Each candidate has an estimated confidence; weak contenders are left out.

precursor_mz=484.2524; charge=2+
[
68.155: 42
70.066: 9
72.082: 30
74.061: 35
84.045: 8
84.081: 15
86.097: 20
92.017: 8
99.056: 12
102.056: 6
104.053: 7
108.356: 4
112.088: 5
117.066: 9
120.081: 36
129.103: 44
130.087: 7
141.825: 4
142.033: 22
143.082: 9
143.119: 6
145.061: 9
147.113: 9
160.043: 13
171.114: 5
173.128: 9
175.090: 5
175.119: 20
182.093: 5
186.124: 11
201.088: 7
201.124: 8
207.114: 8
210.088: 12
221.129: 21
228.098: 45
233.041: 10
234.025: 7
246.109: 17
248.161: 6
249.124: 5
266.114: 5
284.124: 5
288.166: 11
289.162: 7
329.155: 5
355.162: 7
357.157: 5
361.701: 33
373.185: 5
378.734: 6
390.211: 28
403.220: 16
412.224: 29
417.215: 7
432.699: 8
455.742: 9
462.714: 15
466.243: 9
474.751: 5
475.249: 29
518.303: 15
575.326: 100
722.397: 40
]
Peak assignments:
175.119,y1
289.162,y2
390.211,y3
518.303,y4
575.326,y5
288.166,y5²⁺
722.397,y6
361.701,y6²⁺
412.224,y7²⁺
455.742,y8²⁺
145.061,b2
246.109,b3
373.185,y3-NH3
403.220,y7-H2O²⁺
228.098,b3-H2O
117.066,a2
475.249,p-H2O²⁺
186.124,int. GK
221.129,int. TF-CO
249.124,int. TF
74.061,T immonium
84.081,K-NH3 immonium
112.088,R-NH3 immonium
120.081,F immonium
Possible sequences:
1. GSTFGKTNR [99%]
Formula: C40H66N14O14
Error: +2.0 ppm
Share of listed intensity explained: 57%
Bonds covered: 8 of 8
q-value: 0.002
From protein: UPF0457 protein SAV2173 (SAV2173, Q931G8)
Location: 52-60
Precursor neutral mass: 966.490 Da
Cleavage: one end was not made by the enzyme

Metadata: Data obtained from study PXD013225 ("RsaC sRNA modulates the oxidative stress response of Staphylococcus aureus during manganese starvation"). The sample analysed here came from Staphylococcus aureus. Conditions of this sample: material: cytoplasmic proteins; method: label-free nanoLC-MS/MS. The proteins were cleaved with trypsin.